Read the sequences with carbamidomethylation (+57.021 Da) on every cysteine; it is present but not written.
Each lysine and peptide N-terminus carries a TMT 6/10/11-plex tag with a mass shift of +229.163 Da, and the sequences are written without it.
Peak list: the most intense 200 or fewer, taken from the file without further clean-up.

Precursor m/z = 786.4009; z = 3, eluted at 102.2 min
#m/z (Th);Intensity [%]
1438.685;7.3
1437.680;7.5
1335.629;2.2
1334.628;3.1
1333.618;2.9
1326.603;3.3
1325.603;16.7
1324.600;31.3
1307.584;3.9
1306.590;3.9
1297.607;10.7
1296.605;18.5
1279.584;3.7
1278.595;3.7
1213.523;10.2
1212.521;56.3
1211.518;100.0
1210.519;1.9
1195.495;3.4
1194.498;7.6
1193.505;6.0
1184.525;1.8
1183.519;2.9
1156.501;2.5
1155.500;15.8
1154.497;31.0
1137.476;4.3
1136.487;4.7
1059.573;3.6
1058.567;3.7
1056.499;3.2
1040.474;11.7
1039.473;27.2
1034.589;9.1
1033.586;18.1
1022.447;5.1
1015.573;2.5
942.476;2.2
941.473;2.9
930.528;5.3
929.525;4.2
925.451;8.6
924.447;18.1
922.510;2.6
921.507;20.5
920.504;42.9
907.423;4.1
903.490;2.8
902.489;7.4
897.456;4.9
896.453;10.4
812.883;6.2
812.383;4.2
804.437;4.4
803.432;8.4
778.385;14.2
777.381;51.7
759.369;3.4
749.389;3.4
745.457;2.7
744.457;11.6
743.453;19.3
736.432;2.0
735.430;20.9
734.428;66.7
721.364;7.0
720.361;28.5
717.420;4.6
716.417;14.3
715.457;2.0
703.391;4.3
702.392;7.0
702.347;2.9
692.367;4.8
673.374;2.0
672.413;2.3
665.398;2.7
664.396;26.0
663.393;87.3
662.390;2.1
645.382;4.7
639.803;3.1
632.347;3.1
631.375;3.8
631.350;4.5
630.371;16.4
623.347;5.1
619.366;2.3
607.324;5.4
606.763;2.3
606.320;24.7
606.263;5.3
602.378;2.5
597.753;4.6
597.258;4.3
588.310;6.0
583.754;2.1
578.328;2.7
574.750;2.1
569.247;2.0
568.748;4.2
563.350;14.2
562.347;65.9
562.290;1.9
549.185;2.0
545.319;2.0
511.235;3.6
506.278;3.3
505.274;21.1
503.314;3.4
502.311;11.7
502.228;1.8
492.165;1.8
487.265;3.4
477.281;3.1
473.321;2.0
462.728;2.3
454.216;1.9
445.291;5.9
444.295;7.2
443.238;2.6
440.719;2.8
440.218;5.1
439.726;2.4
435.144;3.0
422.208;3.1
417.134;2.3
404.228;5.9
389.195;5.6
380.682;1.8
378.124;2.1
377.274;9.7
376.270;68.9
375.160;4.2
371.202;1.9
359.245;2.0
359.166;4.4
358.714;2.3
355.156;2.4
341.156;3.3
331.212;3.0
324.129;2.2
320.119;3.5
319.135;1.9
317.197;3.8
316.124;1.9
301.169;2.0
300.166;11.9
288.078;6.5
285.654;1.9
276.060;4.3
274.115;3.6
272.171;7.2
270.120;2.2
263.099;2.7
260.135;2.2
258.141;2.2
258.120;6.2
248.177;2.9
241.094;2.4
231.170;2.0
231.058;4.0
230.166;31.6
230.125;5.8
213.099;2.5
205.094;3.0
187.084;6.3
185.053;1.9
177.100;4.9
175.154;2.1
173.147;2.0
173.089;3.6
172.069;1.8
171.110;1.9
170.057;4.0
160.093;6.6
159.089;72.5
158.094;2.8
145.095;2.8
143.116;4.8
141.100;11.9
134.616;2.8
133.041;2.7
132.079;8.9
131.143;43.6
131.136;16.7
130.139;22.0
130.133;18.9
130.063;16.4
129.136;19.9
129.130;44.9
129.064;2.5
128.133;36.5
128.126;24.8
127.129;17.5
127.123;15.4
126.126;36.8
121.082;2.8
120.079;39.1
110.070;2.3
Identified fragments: 376.270 y1 | 562.347 y2 | 663.393 y3 | 734.428 y4 | 920.504 y5 | 1033.586 y6 | 317.197 b1 | 404.228 b2 | 505.274 b3 | 606.320 b4 | 720.361 b5 | 777.381 b6 | 924.447 b7 | 1039.473 b8 | 1154.497 b9 | 1211.518 b10 | 1324.600 b11 | 1437.680 b12 | 359.245 y1-NH3 | 545.319 y2-NH3 | 645.382 y3-H2O | 716.417 y4-H2O | 358.714 y4-H2O^2+ | 902.489 y5-H2O | 1015.573 y6-H2O | 487.265 b3-H2O | 588.310 b4-H2O | 702.347 b5-H2O | 759.369 b6-H2O | 907.423 b7-NH3 | 1022.447 b8-NH3 | 1136.487 b9-H2O | 1137.476 b9-NH3 | 1193.505 b10-H2O | 1194.498 b10-NH3 | 1306.590 b11-H2O | 1307.584 b11-NH3 | 477.281 a3 | 578.328 a4 | 692.367 a5 | 749.389 a6 | 896.453 a7 | 1183.519 a10 | 1296.605 a11 | 143.116 GI-CO internal | 145.095 AT-CO internal | 171.110 GI internal | 172.069 NG internal | 173.089 AT internal | 177.100 GF-CO internal | 205.094 GF internal | 230.125 WA-CO internal | 231.058 DD internal | 258.120 WA internal | 263.099 FD internal | 272.171 IW-CO internal | 288.078 DDG internal | 300.166 IW internal | 319.135 NGF internal | 320.119 GFD internal | 341.156 WAT-H2O internal | 359.166 WAT internal | 371.202 IWA internal | 378.124 FDD internal | 435.144 GFDD internal | 120.079 imm(F) | 159.089 imm(W) | 230.166 intact tag | 126.126 reporter | 127.123 reporter | 127.129 reporter | 128.126 reporter | 128.133 reporter | 129.130 reporter | 129.136 reporter | 130.133 reporter | 130.139 reporter | 131.136 reporter | 131.143 reporter | 121.082 imm(F) isotope | 160.093 imm(W) isotope | 231.170 intact tag isotope | 301.169 IW internal isotope | 377.274 y1 isotope | 506.278 b3 isotope | 563.350 y2 isotope | 607.324 b4 isotope | 664.396 y3 isotope | 665.398 y3 2nd isotope | 717.420 y4-H2O isotope | 721.364 b5 isotope | 735.430 y4 isotope | 736.432 y4 2nd isotope | 778.385 b6 isotope | 897.456 a7 isotope | 903.490 y5-H2O isotope | 921.507 y5 isotope | 922.510 y5 2nd isotope | 925.451 b7 isotope | 1034.589 y6 isotope | 1040.474 b8 isotope | 1155.500 b9 isotope | 1156.501 b9 2nd isotope | 1184.525 a10 isotope | 1195.495 b10-NH3 isotope | 1212.521 b10 isotope | 1213.523 b10 2nd isotope | 1297.607 a11 isotope | 1325.603 b11 isotope | 1326.603 b11 2nd isotope | 1438.685 b12 isotope
Assignment: SSTTNGFDDGIIWATWK - 99%
Modifications: only the fixed ones | Molecular formula: C102[13C]8H163N23[15N]2O32 | Theoretical neutral mass: 2356.2105 Da | Precursor error: -12.6 ppm | Bonds covered: 16 of 16 | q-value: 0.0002 | Species: Mus musculus | Measured neutral mass: 2356.181 Da

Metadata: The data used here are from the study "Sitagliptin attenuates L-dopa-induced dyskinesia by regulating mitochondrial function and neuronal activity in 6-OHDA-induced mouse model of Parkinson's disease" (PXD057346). Source species: Mus musculus. The study tests whether sitagliptin, an antidiabetic drug, reduces L-dopa-induced dyskinesia in a mouse model of Parkinson's disease made by unilateral 6-OHDA lesion. Lesioned mice received L-dopa with vehicle or with sitagliptin for 11 days, and striatal proteomes were compared by TMT 11-plex labelling with high-pH fractionation. Conditions of this sample: run type: fraction series; material: striatum; mixed conditions: vehicle + L-dopa and sitagliptin + L-dopa; fraction: fraction 09. Proteolysis: trypsin. Peptides were fragmented with HCD and the spectra were recorded on Orbitrap Exploris 240.